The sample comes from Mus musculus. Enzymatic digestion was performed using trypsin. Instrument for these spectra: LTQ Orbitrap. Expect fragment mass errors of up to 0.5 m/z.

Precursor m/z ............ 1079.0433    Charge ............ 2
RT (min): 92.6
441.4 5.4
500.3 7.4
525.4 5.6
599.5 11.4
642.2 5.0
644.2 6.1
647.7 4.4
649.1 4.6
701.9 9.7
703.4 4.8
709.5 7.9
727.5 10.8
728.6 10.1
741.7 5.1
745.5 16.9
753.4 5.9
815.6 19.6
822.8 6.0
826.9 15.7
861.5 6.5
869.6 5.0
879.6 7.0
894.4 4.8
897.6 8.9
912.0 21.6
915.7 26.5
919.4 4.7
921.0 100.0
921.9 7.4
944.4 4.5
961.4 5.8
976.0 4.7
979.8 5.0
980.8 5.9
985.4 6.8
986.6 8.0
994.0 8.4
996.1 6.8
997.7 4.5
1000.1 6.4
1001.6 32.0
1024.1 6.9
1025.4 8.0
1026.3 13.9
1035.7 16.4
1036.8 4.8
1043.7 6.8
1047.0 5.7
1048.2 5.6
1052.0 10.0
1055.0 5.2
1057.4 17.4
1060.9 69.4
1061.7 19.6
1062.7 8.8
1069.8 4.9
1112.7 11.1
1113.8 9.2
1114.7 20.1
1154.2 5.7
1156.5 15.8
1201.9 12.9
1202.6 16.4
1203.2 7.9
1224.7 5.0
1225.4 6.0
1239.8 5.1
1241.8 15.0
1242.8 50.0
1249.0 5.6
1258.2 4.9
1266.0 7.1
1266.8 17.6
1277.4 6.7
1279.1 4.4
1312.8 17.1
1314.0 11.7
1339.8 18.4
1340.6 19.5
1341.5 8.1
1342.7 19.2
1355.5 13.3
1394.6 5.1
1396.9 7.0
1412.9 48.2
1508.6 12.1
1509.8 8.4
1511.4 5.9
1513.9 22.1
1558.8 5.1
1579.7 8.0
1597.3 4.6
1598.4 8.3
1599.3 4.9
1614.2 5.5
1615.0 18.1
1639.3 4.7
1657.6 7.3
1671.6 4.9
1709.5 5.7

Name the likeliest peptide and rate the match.
GGSDPETTGIQIWSEVFTVK[Label:13C(6)] (99%)

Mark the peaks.
921.0  y16++
1242.8  y10
1412.9  y12
1001.6  y8
915.7  b10
1513.9  y13
1114.7  y9
815.6  y7
1342.7  b13
1615.0  y14
745.5  b8
1156.5  b12
599.5  y5
727.5  b8-H2O
897.6  b10-H2O
500.3  y4
1043.7  b11
525.4  b6-H2O
1558.8  b15
1224.7  y10-H2O

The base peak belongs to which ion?
The ion observed at m/z 921.0 is y16++. It represents the last 16 residues (PETTGIQIWSEVFTVK), charge 2+.

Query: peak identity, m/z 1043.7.
m/z 1043.7 represents b11, namely the first 11 residues (GGSDPETTGIQ), charge 1+.